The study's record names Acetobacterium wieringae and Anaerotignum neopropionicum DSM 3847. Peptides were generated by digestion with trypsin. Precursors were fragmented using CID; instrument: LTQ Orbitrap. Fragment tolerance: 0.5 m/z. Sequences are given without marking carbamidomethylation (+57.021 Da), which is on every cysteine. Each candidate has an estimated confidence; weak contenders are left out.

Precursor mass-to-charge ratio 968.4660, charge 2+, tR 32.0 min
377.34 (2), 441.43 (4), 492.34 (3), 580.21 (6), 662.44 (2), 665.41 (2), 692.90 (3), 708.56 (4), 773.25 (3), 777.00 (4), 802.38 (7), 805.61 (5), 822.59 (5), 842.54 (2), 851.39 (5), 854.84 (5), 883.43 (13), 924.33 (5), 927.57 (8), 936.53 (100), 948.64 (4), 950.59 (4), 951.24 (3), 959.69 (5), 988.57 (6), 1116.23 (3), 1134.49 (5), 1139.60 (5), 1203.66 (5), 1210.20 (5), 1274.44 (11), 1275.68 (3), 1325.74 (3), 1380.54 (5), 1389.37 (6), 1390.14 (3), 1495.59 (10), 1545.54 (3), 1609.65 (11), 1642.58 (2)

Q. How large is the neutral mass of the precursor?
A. 1934.917 Da; that is (m/z − 1.00728) times 2.

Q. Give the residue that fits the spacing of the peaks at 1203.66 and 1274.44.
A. A gap of 70.78 fits alanine (A), residue mass 71.04.

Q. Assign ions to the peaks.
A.
m/z 1203.66: y10+
m/z 1274.44: y11+ +A
m/z 777.00: y13++ +YD
m/z 1609.65: y14+ +G
m/z 854.84: y15++ +V
m/z 883.43: y16++ +G
m/z 662.44: b7+
m/z 948.64: b10+ +ASK
m/z 1134.49: b12+ +GE
m/z 1380.54: b14+ +FV
m/z 1495.59: b15+ +D
m/z 1642.58: b16+ +M[+15.9949]

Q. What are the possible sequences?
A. AVGVGYDASKGEFVDM[+15.9949]FK [99%]

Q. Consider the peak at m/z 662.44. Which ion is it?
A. m/z 662.44 is identified as b7+, representing the first 7 residues (AVGVGYD), charge 1+.

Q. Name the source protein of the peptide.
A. Chaperonin GroEL (groL, A0A1F2PEH1, Acetobacterium wieringae), residues 472 to 489.

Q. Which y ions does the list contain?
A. y10, y11, y13, y14, y15 and y16.

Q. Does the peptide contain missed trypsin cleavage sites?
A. The number of missed sites is 1: after K10.